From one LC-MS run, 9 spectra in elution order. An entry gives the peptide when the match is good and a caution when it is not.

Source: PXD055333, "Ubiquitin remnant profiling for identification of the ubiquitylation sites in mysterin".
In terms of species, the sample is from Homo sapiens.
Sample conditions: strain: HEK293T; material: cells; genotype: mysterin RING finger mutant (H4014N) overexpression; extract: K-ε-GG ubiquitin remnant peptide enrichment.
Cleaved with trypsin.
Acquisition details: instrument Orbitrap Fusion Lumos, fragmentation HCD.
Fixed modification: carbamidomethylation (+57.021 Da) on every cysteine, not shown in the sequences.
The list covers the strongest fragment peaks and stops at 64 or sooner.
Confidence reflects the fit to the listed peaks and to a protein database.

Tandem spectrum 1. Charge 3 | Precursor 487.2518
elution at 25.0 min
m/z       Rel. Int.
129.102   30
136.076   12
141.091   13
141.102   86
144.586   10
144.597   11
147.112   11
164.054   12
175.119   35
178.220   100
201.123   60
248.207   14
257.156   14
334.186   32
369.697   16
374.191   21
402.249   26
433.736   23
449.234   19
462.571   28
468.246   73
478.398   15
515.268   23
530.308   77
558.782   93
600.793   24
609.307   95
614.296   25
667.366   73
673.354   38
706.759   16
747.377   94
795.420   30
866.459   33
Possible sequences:
1. K[GG]TSYAQHQQVR (very strong, 99%)
Bond coverage: 9 of 10
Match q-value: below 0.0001
Residues the ladder does not order: Q9-V10
Assignments: 609.307 [y10 2+], 558.782 [y9 2+], 530.308 [y4], 667.366 [y5], 175.119 [y1], 866.459 [y7], 334.186 [y5 2+], 795.420 [y6], 402.249 [y3], 600.793 [y10-NH3 2+], 433.736 [y7 2+], 515.268 [y8 2+], 257.156 [y2-NH3], 136.076 [imm Y]

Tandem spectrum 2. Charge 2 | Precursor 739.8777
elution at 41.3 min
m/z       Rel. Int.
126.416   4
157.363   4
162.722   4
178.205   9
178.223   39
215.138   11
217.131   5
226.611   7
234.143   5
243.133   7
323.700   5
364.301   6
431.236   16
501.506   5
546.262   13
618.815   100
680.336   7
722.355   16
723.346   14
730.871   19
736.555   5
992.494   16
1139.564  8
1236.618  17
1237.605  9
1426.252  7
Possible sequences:
1. ELPFGDKDTK[GG]SK (moderate, 65%)
2. ELPFGDK[GG]DTKSK (very weak, 25%)
These differ only in where the modification sits.
Assignments for the leading candidate: 618.815 [y10 2+], 730.871 [precursor-H2O 2+], 1236.618 [y10], 992.494 [y8], 215.138 [a2], 1139.564 [y9], 243.133 [b2], 234.143 [y2]

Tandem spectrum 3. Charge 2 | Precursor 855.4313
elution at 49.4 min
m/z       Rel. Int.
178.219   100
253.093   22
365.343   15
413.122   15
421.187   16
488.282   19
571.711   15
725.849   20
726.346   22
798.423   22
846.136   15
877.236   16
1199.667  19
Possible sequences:
1. DHCVAHK[GG]LFNNLK (strong, 90%)
Bond coverage: 4 of 12
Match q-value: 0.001
Residues the ladder does not order: D1-H2, V4-F9, L12-K13
Assignments: 253.093 [b2], 726.346 [b11 2+ 13C], 725.849 [b11 2+], 488.282 [y4], 413.122 [b3]

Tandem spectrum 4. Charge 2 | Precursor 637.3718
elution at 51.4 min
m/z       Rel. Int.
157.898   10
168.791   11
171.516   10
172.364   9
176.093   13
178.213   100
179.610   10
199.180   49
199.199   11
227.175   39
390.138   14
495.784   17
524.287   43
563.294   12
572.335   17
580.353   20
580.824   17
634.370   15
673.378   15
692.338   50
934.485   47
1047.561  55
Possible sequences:
1. LLLK[GG]EDSTLK (very strong, 99%)
Bond coverage: 5 of 9
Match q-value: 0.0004
Residues the ladder does not order: D6-K10
Assignments: 1047.561 [y8], 692.338 [y6], 199.180 [a2], 934.485 [y7], 524.287 [y8 2+], 227.175 [b2], 580.824 [y9 2+], 563.294 [y5]

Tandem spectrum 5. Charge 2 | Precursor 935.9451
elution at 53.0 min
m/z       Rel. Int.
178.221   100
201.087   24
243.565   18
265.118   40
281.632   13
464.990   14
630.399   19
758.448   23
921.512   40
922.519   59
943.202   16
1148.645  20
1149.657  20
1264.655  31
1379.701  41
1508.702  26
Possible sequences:
1. EYAEDDNIYQQK[GG]IK (strong, 85%)
Bond coverage: 4 of 13
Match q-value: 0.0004
Residues the ladder does not order: E1-D6, N7-I8, Q11-K14
Assignments: 265.118 [a2], 921.512 [y6], 758.448 [y5], 1149.657 [y8 13C], 1148.645 [y8], 630.399 [y4]

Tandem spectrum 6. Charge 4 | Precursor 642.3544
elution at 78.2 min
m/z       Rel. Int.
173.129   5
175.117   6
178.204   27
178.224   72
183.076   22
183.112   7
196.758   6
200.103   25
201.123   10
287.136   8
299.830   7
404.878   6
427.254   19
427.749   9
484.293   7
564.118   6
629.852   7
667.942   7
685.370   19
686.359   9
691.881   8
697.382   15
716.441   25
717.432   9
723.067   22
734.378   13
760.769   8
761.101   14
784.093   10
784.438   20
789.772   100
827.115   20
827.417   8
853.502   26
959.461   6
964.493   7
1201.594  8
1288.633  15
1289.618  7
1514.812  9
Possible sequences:
1. AQSLLSTDREASIDILHSIVK[GG]R (strong, 90%)
Bond coverage: 7 of 21
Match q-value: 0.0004
Residues the ladder does not order: A1-Q2, S6-L16, S18-K21
Assignments: 789.772 [y20 3+], 853.502 [y6], 200.103 [b2], 716.441 [y5], 183.076 [b2-NH3], 723.067 [y18 3+], 685.370 [y17 3+], 427.254 [y6 2+], 201.123 [internal SL], 287.136 [b3], 183.112 [internal SL-H2O], 175.117 [y1], 173.129 [internal SL-CO]

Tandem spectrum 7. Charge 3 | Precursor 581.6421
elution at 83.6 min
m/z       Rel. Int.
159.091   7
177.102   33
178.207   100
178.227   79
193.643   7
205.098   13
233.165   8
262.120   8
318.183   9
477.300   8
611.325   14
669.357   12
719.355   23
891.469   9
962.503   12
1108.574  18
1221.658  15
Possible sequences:
1. GFGFILFK[GG]DAASVEK (strong, 90%)
Bond coverage: 5 of 14
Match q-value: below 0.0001
Residues the ladder does not order: G1-F2, F4-I5, F7-K8, D9-K15
Assignments: 177.102 [a2], 719.355 [y7], 1108.574 [y9], 1221.658 [y10], 611.325 [y10 2+], 205.098 [b2], 318.183 [internal GFI], 262.120 [b3]

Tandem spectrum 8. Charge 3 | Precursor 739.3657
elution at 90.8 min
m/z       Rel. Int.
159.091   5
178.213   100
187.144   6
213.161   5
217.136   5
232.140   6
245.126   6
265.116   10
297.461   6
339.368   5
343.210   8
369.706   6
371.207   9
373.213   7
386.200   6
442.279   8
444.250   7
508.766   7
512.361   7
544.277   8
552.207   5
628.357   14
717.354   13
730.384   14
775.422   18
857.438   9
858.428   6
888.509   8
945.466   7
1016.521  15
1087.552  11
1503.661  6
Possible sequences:
1. EYLICEDYK[GG]LFWVAPR (strong, 90%)
Bond coverage: 5 of 15
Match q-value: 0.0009
Residues the ladder does not order: E1-K9, A14-R16
Assignments: 775.422 [y6], 628.357 [y5], 265.116 [a2], 343.210 [y3], 442.279 [y4], 888.509 [y7], 159.091 [imm W]

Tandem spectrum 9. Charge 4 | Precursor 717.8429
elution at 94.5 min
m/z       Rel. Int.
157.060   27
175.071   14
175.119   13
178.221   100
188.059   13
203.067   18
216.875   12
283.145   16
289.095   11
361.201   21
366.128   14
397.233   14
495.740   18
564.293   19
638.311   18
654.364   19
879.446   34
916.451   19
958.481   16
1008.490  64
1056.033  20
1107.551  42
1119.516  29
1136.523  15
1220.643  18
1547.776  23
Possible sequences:
1. SDYFNMPVHMVPTELVEK[GG]EFWR (strong, 90%)
Bond coverage: 10 of 21
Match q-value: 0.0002
Residues the ladder does not order: S1-D2, F4-M6, P7-V11, P12-E14, K18-F20
Assignments: 1008.490 [y6], 1107.551 [y7], 879.446 [y5], 1547.776 [y11], 361.201 [y2], 1056.033 [y16 2+], 564.293 [internal PVHMV], 495.740 [y6-H2O 2+], 203.067 [b2], 1220.643 [y8], 366.128 [b3], 175.071 [a2], 175.119 [y1]